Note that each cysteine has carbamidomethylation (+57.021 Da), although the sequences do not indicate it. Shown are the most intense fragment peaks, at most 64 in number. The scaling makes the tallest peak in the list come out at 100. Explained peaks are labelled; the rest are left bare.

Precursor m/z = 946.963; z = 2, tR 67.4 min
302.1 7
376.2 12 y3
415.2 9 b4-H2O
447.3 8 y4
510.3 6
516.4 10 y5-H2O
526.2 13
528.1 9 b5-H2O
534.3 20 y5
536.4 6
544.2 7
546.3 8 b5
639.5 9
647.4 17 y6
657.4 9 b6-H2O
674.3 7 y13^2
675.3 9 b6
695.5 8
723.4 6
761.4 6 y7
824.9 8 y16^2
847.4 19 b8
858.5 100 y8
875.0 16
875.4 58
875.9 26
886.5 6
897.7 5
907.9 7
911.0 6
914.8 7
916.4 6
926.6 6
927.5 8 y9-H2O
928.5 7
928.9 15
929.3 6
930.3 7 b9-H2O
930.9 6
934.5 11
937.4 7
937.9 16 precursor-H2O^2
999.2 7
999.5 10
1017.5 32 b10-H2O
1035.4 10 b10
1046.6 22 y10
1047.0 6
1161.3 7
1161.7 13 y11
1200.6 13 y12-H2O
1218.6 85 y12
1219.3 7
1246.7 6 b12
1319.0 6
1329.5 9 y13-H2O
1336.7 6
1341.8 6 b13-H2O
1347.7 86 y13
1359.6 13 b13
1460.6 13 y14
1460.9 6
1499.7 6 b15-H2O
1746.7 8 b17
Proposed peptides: {"LMSTIEGDTSPNLSATQK": 0.99}
PTMs: none

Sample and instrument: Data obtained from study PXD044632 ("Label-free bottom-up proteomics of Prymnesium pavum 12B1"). Sample from Prymnesium parvum. Conditions of this sample: strain: 12B1; material: lyophilized cell pellet; extract: tryptic peptides (urea/SDS lysate). Digestion of the proteins employed trypsin. Setup: Orbitrap Fusion, CID. Expect fragment mass errors of up to 0.5 m/z.